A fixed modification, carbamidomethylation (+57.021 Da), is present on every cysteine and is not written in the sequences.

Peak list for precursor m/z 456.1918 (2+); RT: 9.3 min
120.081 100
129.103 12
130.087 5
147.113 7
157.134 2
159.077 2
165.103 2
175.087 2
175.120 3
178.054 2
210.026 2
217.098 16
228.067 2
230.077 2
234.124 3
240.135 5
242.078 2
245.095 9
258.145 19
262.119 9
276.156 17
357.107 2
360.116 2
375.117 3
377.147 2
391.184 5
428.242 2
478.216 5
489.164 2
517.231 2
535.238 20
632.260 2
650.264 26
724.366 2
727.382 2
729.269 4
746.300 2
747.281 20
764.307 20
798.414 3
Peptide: FNDGSDEK (prob. 0.99)
Calculated monoisotopic mass: 910.3668 Da
Mass error: +2.4 ppm
Explained intensity: 84%
Bond coverage: 7 of 7
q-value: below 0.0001
Protein's organism: Homo sapiens
Neutral mass: 910.369 Da
Order taken from the database: none
Interpreted peaks:
y1 +K 147.11
y2 +E 276.16
y3 +D 391.18
y4 +S 478.22
y5 +G 535.24
y6 +D 650.26
y7 +N 764.31
b2 +FN 262.12
b3 +D 377.15
y1-H2O 129.10
y1-NH3 130.09
y2-H2O 258.15
y5-H2O 517.23
y6-H2O 632.26
y7-H2O 746.30
y7-NH3 747.28
b2-NH3 245.10
b3-NH3 360.12
a2 234.12
int(ND) 230.08
int(DGSD) 375.12
imm F 120.08

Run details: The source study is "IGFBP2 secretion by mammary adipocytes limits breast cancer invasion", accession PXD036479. Species of origin: Homo sapiens. Conditions of this sample: material: conditioned medium; extract: GFP-trap immunoprecipitation after DTBP cross-linking. The digest was prepared with trypsin. The fragmentation method was HCD, and the measurements were made on Q Exactive HF.